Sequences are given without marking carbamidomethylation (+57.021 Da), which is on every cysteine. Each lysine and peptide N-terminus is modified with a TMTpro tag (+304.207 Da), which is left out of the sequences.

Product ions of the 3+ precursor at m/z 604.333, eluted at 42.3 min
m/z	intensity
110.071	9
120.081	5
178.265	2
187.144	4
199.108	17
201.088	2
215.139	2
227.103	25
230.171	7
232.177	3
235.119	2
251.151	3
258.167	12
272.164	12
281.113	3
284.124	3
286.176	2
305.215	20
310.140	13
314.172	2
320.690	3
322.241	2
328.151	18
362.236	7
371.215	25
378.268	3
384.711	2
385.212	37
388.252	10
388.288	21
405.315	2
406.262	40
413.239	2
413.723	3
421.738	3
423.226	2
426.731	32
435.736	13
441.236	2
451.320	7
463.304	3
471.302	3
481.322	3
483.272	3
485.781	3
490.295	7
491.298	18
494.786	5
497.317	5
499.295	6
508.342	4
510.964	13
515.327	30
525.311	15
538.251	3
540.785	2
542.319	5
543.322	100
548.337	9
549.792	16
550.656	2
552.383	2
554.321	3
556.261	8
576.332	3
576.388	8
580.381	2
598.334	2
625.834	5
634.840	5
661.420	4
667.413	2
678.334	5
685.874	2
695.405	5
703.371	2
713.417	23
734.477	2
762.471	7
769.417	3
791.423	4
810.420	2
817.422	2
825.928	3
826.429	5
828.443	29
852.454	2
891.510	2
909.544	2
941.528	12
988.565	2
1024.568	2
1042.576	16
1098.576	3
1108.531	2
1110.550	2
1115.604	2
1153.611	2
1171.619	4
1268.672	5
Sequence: THPETLDKFD, probability 99%
Mods: only the fixed ones; Calculated monoisotopic mass: 1809.9758 Da; Matched intensity: 70%; Organism: Mus musculus; Neutral mass: 1809.977 Da; Order not shown by the fragments: F9-D10
Fragment assignments: Imm-H = 110.071 | Imm-F = 120.081 | internal-TL-CO = 187.144 | internal-PE-CO = 199.108 | internal-TL = 215.139 | internal-PE = 227.103 | internal-HP = 235.119 | b2++ = 272.164 | y2 = 281.113 | whole tag = 305.215 | internal-PET-H2O = 310.140 | b3++ = 320.690 | internal-PET = 328.151 | a1 = 378.268 | b4++ = 385.212 | b1 = 406.262 | b5-H2O++ = 426.731 | b5++ = 435.736 | internal-PETL = 441.236 | b6-H2O++ = 483.272 | a2 = 515.327 | b2-H2O = 525.311 | b7-H2O++ = 540.785 | b2 = 543.322 | internal-DK = 548.337 | b7++ = 549.792 | internal-KF-CO = 552.383 | internal-PETLD = 556.261 | internal-KF = 580.381 | parent-H2O+++ = 598.334 | y8-H2O++ = 625.834 | y8++ = 634.840 | internal-LDK = 661.420 | y3-H2O = 695.405 | y9++ = 703.371 | y3 = 713.417 | internal-TLDK = 762.471 | b4 = 769.417 | y4 = 828.443 | b5-H2O = 852.454 | y5 = 941.528 | internal-PETLDK = 988.565 | y6-H2O = 1024.568 | y6 = 1042.576 | b7 = 1098.576 | y7-H2O = 1153.611 | y7 = 1171.619 | y8 = 1268.672

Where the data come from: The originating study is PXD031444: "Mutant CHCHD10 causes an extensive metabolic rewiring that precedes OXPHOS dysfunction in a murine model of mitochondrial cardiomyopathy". organism=Mus musculus. Sample details: material: heart. Enzyme used for proteolysis: trypsin. Data were collected with HCD fragmentation on Orbitrap Fusion Lumos.